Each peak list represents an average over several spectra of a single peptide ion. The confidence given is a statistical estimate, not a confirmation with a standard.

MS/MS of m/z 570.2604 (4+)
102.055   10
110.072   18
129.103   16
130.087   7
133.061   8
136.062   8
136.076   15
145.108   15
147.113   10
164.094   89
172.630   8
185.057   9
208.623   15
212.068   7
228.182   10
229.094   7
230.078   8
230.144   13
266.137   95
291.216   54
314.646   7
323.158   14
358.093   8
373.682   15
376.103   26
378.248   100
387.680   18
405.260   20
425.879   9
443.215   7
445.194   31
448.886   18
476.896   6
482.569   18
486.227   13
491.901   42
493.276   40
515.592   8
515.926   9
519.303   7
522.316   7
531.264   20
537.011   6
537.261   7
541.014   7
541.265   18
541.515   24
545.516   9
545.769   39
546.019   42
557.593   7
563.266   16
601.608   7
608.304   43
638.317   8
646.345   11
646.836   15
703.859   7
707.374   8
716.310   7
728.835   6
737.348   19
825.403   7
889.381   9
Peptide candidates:
  (+144.10)-RDDNEDNK(+144.10)S(+79.97)EVDDSK(+144.10) [almost certain, 99%]
PTMs: an iTRAQ 4-plex tag on the N-terminus, an iTRAQ 4-plex tag on K8, phosphorylation on S9 and an iTRAQ 4-plex tag on K15 | Chemical formula: C79[13C]9H145N25[15N]3O40P | Calculated mass: 2277.0123 Da | Bonds covered: 11 of 14 | Order not shown by the fragments: R1-D2, N7-K8, S9-E10
What each peak is: {"378.248": "y2", "266.137": "b3^2", "291.216": "y1", "608.304": "y4", "546.019": "prec-H3PO4^4 iso1", "493.276": "y3", "545.769": "prec-H3PO4^4", "445.194": "b6^2", "531.264": "b3", "737.348": "b10-H3PO4^2", "387.680": "b5^2", "145.108": "intact tag", "646.836": "y9-H3PO4^2 iso1", "208.623": "b2^2", "323.158": "b4^2", "646.345": "y9-H3PO4^2", "102.055": "E immonium", "425.879": "b8^3", "889.381": "b6", "707.374": "y5", "638.317": "b8^2", "230.078": "int(DN)", "825.403": "y12-H3PO4^2", "703.859": "y10-H3PO4^2", "314.646": "b4-NH3^2"}

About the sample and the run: The sample was obtained from Plasmodium falciparum. The fragmentation method was HCD.